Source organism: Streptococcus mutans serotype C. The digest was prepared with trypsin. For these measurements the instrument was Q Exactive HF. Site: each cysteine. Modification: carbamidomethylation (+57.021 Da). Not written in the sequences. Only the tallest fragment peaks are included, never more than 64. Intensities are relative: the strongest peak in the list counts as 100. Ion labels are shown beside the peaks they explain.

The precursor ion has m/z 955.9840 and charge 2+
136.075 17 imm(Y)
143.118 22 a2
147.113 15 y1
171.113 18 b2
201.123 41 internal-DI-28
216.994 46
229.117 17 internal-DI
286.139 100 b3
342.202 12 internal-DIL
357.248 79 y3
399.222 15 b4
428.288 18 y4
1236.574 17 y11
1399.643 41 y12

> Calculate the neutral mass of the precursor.
1909.953 Da, i.e. (m/z − 1.00728) × 2.

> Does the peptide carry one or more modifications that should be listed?
No, none.

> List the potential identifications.
AVDILYNEMGETFAPLK [99%]

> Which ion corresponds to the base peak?
m/z: 286.139 | Ion: b3 | Description: the first 3 residues (AVD), charge 1+